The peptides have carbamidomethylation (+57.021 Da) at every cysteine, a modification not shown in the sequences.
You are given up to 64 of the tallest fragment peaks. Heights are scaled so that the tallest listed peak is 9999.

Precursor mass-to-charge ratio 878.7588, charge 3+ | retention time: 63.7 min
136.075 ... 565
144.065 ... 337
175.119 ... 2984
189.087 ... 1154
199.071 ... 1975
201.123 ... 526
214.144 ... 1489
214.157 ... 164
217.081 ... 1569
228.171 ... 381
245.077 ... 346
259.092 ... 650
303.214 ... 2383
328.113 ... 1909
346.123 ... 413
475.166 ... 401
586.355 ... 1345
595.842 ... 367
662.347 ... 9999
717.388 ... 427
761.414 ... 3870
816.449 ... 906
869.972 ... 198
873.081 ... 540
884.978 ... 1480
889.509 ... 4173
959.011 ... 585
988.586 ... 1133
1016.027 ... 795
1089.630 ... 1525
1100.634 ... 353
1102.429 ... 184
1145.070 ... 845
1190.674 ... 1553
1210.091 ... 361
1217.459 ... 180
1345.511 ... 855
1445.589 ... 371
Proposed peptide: DTEEEDFHVDQVTTVKVPMMKR
Conf.: 0.99
Modifications: none
Formula: C112H180N30O39S2
Calculated mass: 2633.2465 Da
Precursor mass error: +3.0 ppm
Backbone bonds with an ion: 17 of 21
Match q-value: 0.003
Observed mass: 2633.255 Da
Stretches of unproven order: D1-T2, D6-F7, P18-M20
Annotation: 175.119 is y1 | 189.087 is a2 | 199.071 is b2-H2O | 201.123 is int(VT) | 217.081 is b2 | 228.171 is int(VK) | 245.077 is int(ED) | 259.092 is int(EE) | 303.214 is y2 | 328.113 is b3-H2O | 346.123 is b3 | 475.166 is b4 | 595.842 is y10 2+ | 662.347 is y5 | 761.414 is y6 | 816.449 is y14 2+ | 873.081 is precursor-NH3 3+ | 884.978 is y15 2+ | 889.509 is y7 | 988.586 is y8 | 1016.027 is y17 2+ | 1089.630 is y9 | 1102.429 is b9 | 1145.070 is y19 2+ | 1190.674 is y10 | 1217.459 is b10 | 1345.511 is b11

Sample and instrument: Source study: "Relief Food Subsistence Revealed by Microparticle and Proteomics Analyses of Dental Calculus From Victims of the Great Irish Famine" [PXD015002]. This one is from Homo sapiens. Decalcified dental calculus extracted in an ancient protein clean lab, digested by modified FASP with trypsin; LC-MS/MS on Q Exactive HF coupled to ACQUITY UPLC M-Class. Experimental condition: material: dental calculus (archaeological). The protease used was trypsin.